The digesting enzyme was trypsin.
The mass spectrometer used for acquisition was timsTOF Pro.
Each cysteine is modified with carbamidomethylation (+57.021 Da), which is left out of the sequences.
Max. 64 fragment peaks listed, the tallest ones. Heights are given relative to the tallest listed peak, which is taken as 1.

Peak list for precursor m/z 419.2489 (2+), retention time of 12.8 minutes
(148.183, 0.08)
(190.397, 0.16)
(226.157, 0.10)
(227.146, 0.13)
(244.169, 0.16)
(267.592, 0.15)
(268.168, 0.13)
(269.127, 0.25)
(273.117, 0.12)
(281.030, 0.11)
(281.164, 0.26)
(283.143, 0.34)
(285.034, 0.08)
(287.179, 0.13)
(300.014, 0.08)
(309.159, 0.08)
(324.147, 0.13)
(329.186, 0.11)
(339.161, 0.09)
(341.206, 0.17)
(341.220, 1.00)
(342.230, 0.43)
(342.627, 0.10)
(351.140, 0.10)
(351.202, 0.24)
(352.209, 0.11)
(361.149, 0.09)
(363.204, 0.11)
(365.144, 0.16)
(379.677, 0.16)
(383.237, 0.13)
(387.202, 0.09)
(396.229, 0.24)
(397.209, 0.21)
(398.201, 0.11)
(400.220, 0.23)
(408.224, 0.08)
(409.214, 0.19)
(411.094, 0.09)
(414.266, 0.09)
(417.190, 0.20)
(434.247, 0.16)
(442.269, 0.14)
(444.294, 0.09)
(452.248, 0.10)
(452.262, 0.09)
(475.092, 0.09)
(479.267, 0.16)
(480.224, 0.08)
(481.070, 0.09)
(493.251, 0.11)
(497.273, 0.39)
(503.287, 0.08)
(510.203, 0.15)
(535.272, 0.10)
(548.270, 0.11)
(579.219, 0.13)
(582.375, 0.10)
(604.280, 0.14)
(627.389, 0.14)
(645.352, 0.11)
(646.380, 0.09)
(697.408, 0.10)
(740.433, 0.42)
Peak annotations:
- y2-H2O, 226.16
- y2, 244.17
- b3, 283.14
- y3, 341.22
- b4, 396.23
- internal-NALT, 400.22
- y4, 442.27
- b5-H2O, 479.27
- b5, 497.27
- y7, 740.43
Assignment: PNALTPPK
Reliability: very strong
Other possibilities: nothing close
Modified residues: none | Molecular formula: C38H64N10O11 | Theoretical neutral mass: 836.4756 Da | Precursor error: +9.1 ppm | Bond coverage: 5 of 7 | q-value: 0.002 | Measured neutral mass: 836.483 Da | Order taken from the database: N2-A3, P7-K8